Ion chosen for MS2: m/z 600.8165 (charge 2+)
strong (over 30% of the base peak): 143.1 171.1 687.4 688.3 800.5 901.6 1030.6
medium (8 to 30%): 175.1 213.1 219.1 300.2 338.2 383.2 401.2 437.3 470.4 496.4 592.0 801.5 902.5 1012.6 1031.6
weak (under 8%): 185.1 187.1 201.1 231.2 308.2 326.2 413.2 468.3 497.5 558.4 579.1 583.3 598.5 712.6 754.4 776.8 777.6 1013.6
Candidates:
#1 GIETISYVYR (99%)
Mods: none; Chemical formula: C55H85N13O17; Monoisotopic mass: 1199.6186 Da; Error: -0.2 ppm; Matched intensity: 80%; Cleavages seen: 7 of 9; From protein: Pirin domain protein (Ccel_2756, B8I7I9); Residues: 62-71; Species: Ruminiclostridium cellulolyticum
Fragment annotation: 143.1 a2; 171.1 b2; 175.1 y1; 300.2 b3; 338.2 y2; 383.2 b4-H2O; 401.2 b4; 437.3 y3; 496.4 b5-H2O; 592.0 prec-H2O++; 687.4 y5; 688.3 y5 isotope; 800.5 y6; 801.5 y6 isotope; 901.6 y7; 902.5 y7 isotope; 1012.6 y8-H2O; 1030.6 y8; 1031.6 y8 isotope

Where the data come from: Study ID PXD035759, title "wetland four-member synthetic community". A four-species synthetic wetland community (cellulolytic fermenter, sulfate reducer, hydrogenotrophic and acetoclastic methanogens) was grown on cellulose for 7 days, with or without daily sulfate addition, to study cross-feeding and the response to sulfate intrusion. Sample details: organism: Ruminiclostridium cellulolyticum + Desulfovibrio vulgaris + Methanospirillum hungatei + Methanosaeta concilii; strain: H10 + Hildenborough + JF-1 + GP6; material: cells (quad-culture cell pellet); medium: modified VM medium with 10 g/L cellulose. The digesting enzyme was trypsin. Instrument used: LTQ Orbitrap Elite. Fragmentation used: HCD. Expect fragment mass errors of up to 0.5 m/z.